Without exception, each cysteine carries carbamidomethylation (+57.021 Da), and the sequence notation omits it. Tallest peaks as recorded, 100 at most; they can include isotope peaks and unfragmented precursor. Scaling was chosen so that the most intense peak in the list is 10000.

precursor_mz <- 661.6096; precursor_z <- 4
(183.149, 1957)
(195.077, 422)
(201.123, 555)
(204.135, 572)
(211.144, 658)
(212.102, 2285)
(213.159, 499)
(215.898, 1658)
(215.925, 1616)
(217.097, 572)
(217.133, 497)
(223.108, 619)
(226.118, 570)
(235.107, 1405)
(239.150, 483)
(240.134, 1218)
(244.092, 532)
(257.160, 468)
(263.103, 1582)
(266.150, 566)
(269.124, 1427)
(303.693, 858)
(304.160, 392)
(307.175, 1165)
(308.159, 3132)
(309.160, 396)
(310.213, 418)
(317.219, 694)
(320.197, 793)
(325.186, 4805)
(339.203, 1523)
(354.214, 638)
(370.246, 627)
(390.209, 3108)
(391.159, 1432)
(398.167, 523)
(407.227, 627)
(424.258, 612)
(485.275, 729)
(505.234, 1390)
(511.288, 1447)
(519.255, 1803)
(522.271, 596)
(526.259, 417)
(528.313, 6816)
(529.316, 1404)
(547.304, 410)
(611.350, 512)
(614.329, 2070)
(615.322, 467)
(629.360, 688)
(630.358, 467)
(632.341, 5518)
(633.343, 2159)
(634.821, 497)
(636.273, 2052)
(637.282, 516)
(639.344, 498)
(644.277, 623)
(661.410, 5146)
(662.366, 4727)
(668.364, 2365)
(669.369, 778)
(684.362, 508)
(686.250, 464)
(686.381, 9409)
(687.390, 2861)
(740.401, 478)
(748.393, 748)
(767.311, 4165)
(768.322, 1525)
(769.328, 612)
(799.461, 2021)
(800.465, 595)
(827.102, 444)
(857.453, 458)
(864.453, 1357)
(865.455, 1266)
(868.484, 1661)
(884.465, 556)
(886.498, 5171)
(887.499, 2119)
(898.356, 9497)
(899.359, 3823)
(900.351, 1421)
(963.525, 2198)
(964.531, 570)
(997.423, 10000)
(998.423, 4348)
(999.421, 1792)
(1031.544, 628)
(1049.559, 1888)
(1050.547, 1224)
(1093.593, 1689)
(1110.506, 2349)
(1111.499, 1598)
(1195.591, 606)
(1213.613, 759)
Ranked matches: {"FDQKLPQGDKPLQVYSLGTPNGLK": 0.99}
Modifications: none
Formula: C120H191N31O36
Precursor error: +0.9 ppm
Backbone bonds with an ion: 14 of 23
From protein: Uncharacterized GST-like protein SMU_1296 (SMU_1296, Q8DTN7)
Residues: 32-55
Measured neutral mass: 2642.409 Da
Ions assigned: 183.149 = int. LP-CO, 201.123 = int. SL, 211.144 = int. LP, 226.118 = int. PQ, 235.107 = a2, 244.092 = int. DQ, 257.160 = int. QK, 263.103 = b2, 269.124 = int. PNG, 308.159 = b5-NH3(2+), 317.219 = y3, 339.203 = int. LPQ, 370.246 = int. QKL, 391.159 = b3, 398.167 = int. PQGD, 511.288 = y5-NH3, 519.255 = b4, 526.259 = int. PQGDK, 528.313 = y5, 529.316 = y5 M+1, 611.350 = y6-H2O, 614.329 = b5-H2O, 615.322 = b5-NH3, 629.360 = y6, 630.358 = y6 M+1, 632.341 = b5, 633.343 = b5 M+1, 668.364 = y7-H2O, 669.369 = y7-H2O M+1, 684.362 = b12(2+), 686.381 = y7, 687.390 = y7 M+1, 748.393 = b13(2+), 799.461 = y8, 800.465 = y8 M+1, 857.453 = b7, 868.484 = y9-H2O, 886.498 = y9, 887.499 = y9 M+1, 1031.544 = y10-H2O, 1049.559 = y10
Likely interfering peptide: NPIVMMMDSGAR, charge 2, m/z 661.31; its peaks: 212.102 = b2, 325.186 = b3, 390.209 = y4, 424.258 = b4, 505.234 = y5, 636.273 = y6, 767.311 = y7, 898.356 = y8, 997.423 = y9, 1110.506 = y10

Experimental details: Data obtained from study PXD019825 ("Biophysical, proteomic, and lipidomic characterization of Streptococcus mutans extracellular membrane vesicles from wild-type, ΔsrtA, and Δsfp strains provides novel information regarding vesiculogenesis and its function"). The analysed material came from Streptococcus mutans serotype C. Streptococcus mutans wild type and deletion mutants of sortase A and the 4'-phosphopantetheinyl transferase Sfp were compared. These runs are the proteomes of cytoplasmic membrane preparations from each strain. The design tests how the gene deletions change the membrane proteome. Experimental condition: material: cytoplasmic membrane; medium: Terleckyj defined medium; genotype: srtA deletion. Enzymatic digestion was performed using trypsin. MS instrument: Q Exactive HF.